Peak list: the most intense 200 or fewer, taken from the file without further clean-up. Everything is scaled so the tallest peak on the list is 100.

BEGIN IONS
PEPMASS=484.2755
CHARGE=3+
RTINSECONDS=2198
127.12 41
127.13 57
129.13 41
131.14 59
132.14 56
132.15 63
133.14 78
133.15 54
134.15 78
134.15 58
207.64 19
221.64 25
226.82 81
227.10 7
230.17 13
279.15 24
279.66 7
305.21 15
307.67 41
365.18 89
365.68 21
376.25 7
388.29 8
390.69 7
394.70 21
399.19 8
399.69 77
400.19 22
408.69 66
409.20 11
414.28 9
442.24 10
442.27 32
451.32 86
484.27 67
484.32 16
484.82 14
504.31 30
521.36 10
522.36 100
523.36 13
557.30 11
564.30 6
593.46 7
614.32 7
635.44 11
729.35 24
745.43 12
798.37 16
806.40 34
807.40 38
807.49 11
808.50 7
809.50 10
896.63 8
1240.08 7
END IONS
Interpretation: [+304.2071]-HDGDSLAK[+304.2071] (99%)
Elemental formula: C50[13C]14H105N13[15N]4O20
Matched intensity: 78%
Bond coverage: 7 of 7
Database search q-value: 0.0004
Source protein: Ribonuclease Y 2 (rny2, Q6ML54)
Position in protein: 304-311
Organism: Bdellovibrio bacteriovorus
Residues the ladder does not order: none
Fragment matches:
127.12  tag reporter
127.13  tag reporter
129.13  tag reporter
131.14  tag reporter
132.14  tag reporter
132.15  tag reporter
133.14  tag reporter
133.15  tag reporter
134.15  tag reporter
134.15  tag reporter
221.64  b1++
279.15  b2++
279.66  b2++ isotope
305.21  whole tag
307.67  b3++
365.18  b4++
365.68  b4++ isotope
399.69  b5-H2O++
400.19  b5-H2O++ isotope
408.69  b5++
409.20  b5++ isotope
414.28  a1
442.27  b1
451.32  y1
484.27  p+++
522.36  y2
523.36  y2 isotope
557.30  b2
614.32  b3
635.44  y3
729.35  b4
798.37  b5-H2O

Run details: Derived from Bdellovibrio bacteriovorus HD100. Recorded for this sample: strain: HD100 and K-12 MG1655; material: cell pellet; genotype: wild type; medium: Ca/HEPES buffer. The proteins had been digested by trypsin. Acquisition was done on Orbitrap Fusion Lumos.